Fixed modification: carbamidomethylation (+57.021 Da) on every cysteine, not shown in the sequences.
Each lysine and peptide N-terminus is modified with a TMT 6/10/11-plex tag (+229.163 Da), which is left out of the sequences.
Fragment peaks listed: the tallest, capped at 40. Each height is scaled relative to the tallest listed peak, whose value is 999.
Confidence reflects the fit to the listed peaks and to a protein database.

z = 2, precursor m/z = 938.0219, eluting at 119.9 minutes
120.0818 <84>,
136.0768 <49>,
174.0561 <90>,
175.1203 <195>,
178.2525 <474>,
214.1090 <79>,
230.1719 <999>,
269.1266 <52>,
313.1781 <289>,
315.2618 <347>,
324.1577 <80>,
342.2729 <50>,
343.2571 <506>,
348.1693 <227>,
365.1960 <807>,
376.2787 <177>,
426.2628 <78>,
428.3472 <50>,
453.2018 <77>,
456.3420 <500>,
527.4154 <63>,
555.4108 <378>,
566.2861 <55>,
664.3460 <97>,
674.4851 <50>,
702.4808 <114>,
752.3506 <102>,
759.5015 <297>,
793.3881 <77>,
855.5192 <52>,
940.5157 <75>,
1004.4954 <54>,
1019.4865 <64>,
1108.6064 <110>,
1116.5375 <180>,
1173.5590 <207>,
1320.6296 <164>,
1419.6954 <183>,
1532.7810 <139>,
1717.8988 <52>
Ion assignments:
175.1203: y1 +R
365.1960: y2 +W(kyn)
664.3460: y5 +LAD
793.3881: y6 +E
1019.4865: y8 +PE
1116.5375: y9 +P
1173.5590: y10 +G
1320.6296: y11 +F
1419.6954: y12 +V
1532.7810: y13 +I
343.2571: b1 +I
456.3420: b2 +I
555.4108: b3 +V
702.4808: b4 +F
759.5015: b5 +G
348.1693: y2-NH3
453.2018: y7-NH3^2+
315.2618: a1
428.3472: a2
527.4154: a3
674.4851: a4
324.1577: int PPE
566.2861: int PPEEL
120.0818: imm(F)
230.1719: whole tag
Rank 1: IIVFGPPEELADW(kyn)R (fairly high)
Mods: oxidation to kynurenine on W13 | Chemical formula: C85[13C]4H136N19[15N]O24 | Error: +8.1 ppm | Intensity explained: 77% | Bonds covered: 10 of 13 | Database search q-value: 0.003

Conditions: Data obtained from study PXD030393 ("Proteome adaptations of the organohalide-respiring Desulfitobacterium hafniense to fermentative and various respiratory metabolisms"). Sample species: Desulfitobacterium hafniense DCB-2. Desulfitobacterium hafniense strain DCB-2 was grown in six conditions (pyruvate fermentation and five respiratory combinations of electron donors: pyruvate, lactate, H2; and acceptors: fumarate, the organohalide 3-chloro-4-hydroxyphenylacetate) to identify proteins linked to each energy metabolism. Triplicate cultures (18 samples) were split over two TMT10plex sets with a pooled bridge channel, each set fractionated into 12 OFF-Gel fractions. Experimental condition: strain: DCB-2; material: cells; extract: OFF-Gel peptide fraction; fraction: 01. The enzyme used for digestion was trypsin. Spectra were acquired by HCD fragmentation; the instrument was Orbitrap Fusion Lumos.